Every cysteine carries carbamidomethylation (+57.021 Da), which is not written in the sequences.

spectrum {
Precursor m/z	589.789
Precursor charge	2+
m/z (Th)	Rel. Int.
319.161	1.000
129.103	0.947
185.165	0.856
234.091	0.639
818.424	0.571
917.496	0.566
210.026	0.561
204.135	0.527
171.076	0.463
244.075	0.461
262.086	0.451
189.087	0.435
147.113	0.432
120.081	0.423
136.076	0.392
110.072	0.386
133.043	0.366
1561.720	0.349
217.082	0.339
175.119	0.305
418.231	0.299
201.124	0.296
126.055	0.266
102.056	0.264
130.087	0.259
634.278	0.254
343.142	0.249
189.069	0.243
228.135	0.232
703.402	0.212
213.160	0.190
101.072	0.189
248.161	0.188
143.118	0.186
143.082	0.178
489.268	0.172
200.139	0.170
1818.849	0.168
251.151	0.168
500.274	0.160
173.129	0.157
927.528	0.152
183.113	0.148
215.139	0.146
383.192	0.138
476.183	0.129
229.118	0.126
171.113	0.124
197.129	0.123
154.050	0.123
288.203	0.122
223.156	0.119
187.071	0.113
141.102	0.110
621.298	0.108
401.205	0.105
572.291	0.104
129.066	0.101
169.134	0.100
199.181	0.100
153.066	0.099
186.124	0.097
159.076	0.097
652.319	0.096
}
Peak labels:
| m/z | ion |
|---|---|
| 147.113 | y_1+ +K |
| 204.135 | y_2+ +G |
| 319.161 | y_3+ +N[+0.9840] |
| 418.231 | y_4+ +V |
| 489.268 | y_5+ +A |
| 703.402 | y_7+ +LT |
| 818.424 | y_8+ +D |
| 917.496 | y_9+ +V |
| 262.086 | b_2+ +CT |
| 476.183 | b_4+ +VD |
| 129.103 | y_1-H2O+ |
| 130.087 | y_1-NH3+ |
| 186.124 | y_2-H2O+ |
| 401.205 | y_4-NH3+ |
| 244.075 | b_2-H2O+ |
| 343.142 | b_3-H2O+ |
| 133.043 | a_1+ |
| 234.091 | a_2+ |
Best candidate: CTVDLTAVN[+0.9840]GK
Match probability: 99%
Next best: n/a
Modified residues: deamidation on N9
Formula: C48H83N13O19S
Calculated monoisotopic mass: 1177.5649 Da
Matched intensity: 42%
Bonds covered: 8 of 10
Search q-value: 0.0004
Taxon: Trypanosoma brucei
Order not shown by the fragments: C1-T2, L5-T6

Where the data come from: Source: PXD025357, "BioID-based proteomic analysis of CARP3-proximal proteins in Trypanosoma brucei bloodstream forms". Organism: Trypanosoma brucei. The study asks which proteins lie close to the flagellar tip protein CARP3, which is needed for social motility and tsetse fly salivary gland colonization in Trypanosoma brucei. Sample conditions: material: cells; time: bloodstream form. Protein cleavage by trypsin. MS used: Q Exactive. Fragment m/z values are singly charged equivalents where a charge could be assigned, and as recorded otherwise.